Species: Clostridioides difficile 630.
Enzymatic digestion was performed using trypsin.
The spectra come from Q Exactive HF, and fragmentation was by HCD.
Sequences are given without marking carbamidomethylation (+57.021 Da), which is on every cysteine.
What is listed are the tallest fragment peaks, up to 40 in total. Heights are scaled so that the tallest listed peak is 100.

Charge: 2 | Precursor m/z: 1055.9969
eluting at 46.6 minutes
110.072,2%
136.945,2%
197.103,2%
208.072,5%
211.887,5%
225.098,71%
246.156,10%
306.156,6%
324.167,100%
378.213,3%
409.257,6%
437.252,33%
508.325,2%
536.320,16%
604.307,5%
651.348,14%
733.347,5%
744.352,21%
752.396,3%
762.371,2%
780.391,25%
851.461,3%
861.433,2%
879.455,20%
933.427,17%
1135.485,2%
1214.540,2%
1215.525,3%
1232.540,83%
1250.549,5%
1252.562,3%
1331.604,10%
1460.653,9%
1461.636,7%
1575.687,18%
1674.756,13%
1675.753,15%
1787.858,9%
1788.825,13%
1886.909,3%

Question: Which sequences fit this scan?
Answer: SHVIVDEVPSDAEESAAEAR
Match probability: 0.99

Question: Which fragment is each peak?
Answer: b3 at 324.17 | y12 at 1232.54 | b2 at 225.10 | b4 at 437.25 | b7 at 780.39 | b8 at 879.46 | y15 at 1575.69 | y9 at 933.43 | b5 at 536.32 | y16 13C at 1675.75 | b6 at 651.35 | y16 at 1674.76 | y13 at 1331.60 | y2 at 246.16 | y14 at 1460.65 | b3-H2O at 306.16 | a4 at 409.26 | y7 at 733.35 | y6 at 604.31 | y18 at 1886.91 | a8 at 851.46 | a7 at 752.40 | y12-NH3 at 1215.53 | a2 at 197.10 | y12-H2O at 1214.54 | y11 at 1135.49 | Imm-H at 110.07 | a5 at 508.33

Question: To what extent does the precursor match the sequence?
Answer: Since the calculated m/z is 1055.9980, the error works out to -1.0 ppm.